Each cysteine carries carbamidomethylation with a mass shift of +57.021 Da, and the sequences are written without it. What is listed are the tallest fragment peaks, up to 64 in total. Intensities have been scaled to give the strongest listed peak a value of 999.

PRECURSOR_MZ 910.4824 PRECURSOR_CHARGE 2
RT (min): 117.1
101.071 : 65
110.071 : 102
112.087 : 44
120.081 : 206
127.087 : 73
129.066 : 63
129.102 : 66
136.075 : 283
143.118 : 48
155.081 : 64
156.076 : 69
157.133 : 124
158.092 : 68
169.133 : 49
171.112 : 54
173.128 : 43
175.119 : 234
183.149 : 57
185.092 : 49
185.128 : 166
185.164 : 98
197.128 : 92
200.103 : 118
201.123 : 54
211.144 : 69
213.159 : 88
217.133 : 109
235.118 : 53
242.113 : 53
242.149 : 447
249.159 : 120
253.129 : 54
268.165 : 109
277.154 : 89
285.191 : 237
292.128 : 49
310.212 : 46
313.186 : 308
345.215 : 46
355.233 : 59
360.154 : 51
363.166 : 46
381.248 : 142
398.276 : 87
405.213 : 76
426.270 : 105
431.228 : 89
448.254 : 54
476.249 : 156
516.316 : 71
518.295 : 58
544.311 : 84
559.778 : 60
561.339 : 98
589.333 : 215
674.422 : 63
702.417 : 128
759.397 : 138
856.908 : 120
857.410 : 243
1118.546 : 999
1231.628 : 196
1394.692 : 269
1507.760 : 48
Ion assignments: y1 +R 175.119, y4 +EVL 516.316, y6 +NE 759.397, y9 +PFD 1118.546, y9^2 559.778, y10 +L 1231.628, y11 +Y 1394.692, b2 +LA 185.128, b3 +G 242.149, b4 +A 313.186, b5 +I 426.270, b6 +Y 589.333, b7 +L 702.417, y1-17 158.092, a2 157.133, a4 285.191, a5 398.276, a6 561.339, a7 674.422, int AG-28 101.071, int AG 129.066, int LP-28 183.149, int VL-28 185.164, int AGA 200.103, int LP 211.144, int VL 213.159, int IY-28 249.159, int IY 277.154, int PFD 360.154, int GAIY 405.213, imm(R-17) 112.087, imm(F) 120.081, imm(Y) 136.075
Peptide candidates: {"LAGAIYLPFDNEEVLR": "99%"}
Mods: none
Elemental formula: C84H130N20O25
Precursor error: -0.7 ppm
Matched intensity: 70%
Backbone bonds with an ion: 9 of 15
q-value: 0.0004
Measured neutral mass: 1818.950 Da

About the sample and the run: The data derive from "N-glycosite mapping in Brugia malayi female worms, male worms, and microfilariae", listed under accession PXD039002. The specimen is from Brugia malayi. Sample conditions: material: microfilariae; time: microfilariae; treatment: PNGase F deglycosylation in 18O water; extract: total tryptic peptides (no enrichment). Enzyme used for proteolysis: trypsin. Note that the data were acquired on Q Exactive with HCD fragmentation.